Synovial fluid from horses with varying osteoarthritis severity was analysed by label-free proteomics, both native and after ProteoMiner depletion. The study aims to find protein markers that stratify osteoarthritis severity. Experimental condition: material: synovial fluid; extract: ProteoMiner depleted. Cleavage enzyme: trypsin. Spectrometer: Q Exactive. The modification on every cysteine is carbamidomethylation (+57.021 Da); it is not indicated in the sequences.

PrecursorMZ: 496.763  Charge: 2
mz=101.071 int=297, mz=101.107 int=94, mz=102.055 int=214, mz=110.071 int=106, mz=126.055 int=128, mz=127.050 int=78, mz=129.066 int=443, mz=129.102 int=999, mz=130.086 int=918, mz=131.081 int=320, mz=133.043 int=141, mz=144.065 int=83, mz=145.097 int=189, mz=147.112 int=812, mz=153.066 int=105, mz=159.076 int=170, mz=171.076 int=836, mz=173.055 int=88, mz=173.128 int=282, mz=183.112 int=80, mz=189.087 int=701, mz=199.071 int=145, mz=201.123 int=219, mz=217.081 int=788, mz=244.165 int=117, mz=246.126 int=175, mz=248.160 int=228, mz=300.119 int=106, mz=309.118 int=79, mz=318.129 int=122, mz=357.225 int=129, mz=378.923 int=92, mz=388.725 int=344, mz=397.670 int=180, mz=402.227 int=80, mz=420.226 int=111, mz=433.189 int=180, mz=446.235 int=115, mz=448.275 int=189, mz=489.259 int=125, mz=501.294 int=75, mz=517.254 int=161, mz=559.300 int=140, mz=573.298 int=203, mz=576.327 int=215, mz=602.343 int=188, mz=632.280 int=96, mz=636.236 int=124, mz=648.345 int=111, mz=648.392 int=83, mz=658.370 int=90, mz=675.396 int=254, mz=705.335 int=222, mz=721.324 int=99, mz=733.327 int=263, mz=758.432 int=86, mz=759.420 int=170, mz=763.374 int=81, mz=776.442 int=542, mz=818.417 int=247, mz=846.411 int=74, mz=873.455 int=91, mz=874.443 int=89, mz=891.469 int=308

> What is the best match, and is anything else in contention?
{"TDTVRCIK": "99%"}

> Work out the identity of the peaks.
147.112 is y1; 420.226 is y3; 576.327 is y4; 675.396 is y5; 776.442 is y6; 388.725 is y6²⁺; 891.469 is y7; 446.235 is y7²⁺; 217.081 is b2; 318.129 is b3; 573.298 is b5; 733.327 is b6; 846.411 is b7; 129.102 is y1-H2O; 130.086 is y1-NH3; 559.300 is y4-NH3; 658.370 is y5-NH3; 758.432 is y6-H2O; 759.420 is y6-NH3; 873.455 is y7-H2O; 874.443 is y7-NH3; 199.071 is b2-H2O; 300.119 is b3-H2O; 189.087 is a2; 705.335 is a6; 818.417 is a7; 173.128 is TV-CO internal; 183.112 is TV-H2O internal; 201.123 is TV internal; 357.225 is TVR internal; 517.254 is TVRC internal; 101.107 is imm K; 133.043 is imm C(cam)

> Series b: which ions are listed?
b2, b3, b5, b6 and b7.